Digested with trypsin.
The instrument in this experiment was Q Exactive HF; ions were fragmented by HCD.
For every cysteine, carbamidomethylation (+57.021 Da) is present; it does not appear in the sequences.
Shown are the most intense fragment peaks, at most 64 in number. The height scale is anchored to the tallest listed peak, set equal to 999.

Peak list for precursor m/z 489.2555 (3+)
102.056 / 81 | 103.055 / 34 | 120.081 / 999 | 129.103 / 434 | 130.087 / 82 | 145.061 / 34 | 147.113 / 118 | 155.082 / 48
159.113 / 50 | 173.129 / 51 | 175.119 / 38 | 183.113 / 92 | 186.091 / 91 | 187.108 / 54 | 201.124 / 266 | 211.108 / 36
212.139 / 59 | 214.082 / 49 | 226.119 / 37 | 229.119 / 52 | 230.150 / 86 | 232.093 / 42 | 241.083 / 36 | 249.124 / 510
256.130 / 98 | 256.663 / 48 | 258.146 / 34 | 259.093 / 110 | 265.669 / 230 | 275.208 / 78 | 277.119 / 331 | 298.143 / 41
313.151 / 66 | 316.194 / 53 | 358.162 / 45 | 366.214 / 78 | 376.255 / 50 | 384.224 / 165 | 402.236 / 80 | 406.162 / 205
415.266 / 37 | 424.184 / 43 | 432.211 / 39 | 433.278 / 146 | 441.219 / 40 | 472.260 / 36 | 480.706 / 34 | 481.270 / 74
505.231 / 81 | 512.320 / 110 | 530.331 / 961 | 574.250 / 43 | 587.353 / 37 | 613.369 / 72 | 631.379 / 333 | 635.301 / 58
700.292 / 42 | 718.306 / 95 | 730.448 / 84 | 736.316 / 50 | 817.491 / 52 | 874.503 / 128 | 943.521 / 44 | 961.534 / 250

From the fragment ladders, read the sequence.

Precursor m/z = 489.2555, charge = 3+, neutral mass = 1464.745 Da.

y series, C-terminal end first, starting from the mass of water plus a proton (19.018):
y1 147.113: +128.095 = K
y2 275.208: +128.095 = K
y3 376.255: +101.047 = T
y4 433.278: +57.023 = G
y5 530.331: +97.053 = P
y6 631.379: +101.048 = T
y7 730.448: +99.069 = V
y9 874.503: +144.055 = a gap, perhaps G + S
y10 961.534: +87.031 = S
Difference between MH+ and the last y ion: 504.22 = a gap that this step does not resolve

b ladder (N-terminus first), start = proton (1.007):
b2 277.119: +276.112 = a gap, perhaps E + F
b3 406.162: +129.043 = E
b4 505.231: +99.069 = V
b? 736.316: +231.085 = a gap, perhaps A + C(+57.02)

Combined: <gap 276.112>EVS<gap 144.055>VTPGTKK. These steps give only the mass of each gap.

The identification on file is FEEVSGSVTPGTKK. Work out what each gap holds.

276.112 Da is FE, whose residues add up to 276.111.
144.055 Da is GS, whose residues add up to 144.053.
The whole peptide comes to 1464.746 Da, against 1464.745 measured.

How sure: confident
Fragment assignments: 102.06 immonium E, 120.08 immonium F, 129.10 y1-H2O, 130.09 y1-NH3, 145.06 int(SG), 147.11 y1, 155.08 int(PG), 159.11 int(VS-CO), 173.13 int(VT-CO), 183.11 int(VT-H2O), 187.11 int(VS), 201.12 int(VT), 211.11 int(EV-H2O), 212.14 int(TK-H2O), 214.08 int(SGS-H2O), 229.12 int(EV), 230.15 int(TK), 232.09 int(SGS), 241.08 int(EE-H2O), 249.12 a2, 256.13 int(TPG), 256.66 y5-H2O^2, 259.09 int(EE), 265.67 y5^2, 275.21 y2, 277.12 b2, 316.19 y6^2, 358.16 int(EEV), 376.26 y3, 384.22 int(PGTK), 406.16 b3, 415.27 y4-H2O, 433.28 y4, 472.26 y10-H2O^2, 481.27 y10^2, 505.23 b4, 512.32 y5-H2O, 530.33 y5, 574.25 b5-H2O, 613.37 y6-H2O, 631.38 y6, 718.31 b7-H2O, 730.45 y7, 736.32 b7, 874.50 y9, 943.52 y10-H2O, 961.53 y10